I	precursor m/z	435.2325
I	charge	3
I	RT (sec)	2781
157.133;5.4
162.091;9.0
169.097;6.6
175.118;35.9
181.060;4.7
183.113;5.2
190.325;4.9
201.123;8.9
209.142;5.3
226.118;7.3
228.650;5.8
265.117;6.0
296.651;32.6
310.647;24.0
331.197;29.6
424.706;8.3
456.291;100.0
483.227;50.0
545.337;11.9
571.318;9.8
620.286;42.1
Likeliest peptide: NRPDHIDPALR (confident)
Mods: none
Monoisotopic mass: 1302.6793 Da
Intensity explained: 68%
Backbone bonds with an ion: 5 of 10
Cleavage: one end was not made by the enzyme
Order not shown by the fragments: N1-D4, P8-L10
Matched peaks: 175.118 = y1 | 456.291 = y4 | 228.650 = y4++ | 571.318 = y5 | 483.227 = b4 | 620.286 = b5 | 310.647 = b5++ | 424.706 = b7++ | 169.097 = internal PA

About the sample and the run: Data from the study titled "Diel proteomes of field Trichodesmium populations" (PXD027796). Recorded for this sample: organism: Trichodesmium; material: colonies of mixed morphology; setting: open ocean surface, subtropical Atlantic; extract: SDS protein extract, tryptic digest. The protease used was trypsin. Data acquired on Q Exactive HF.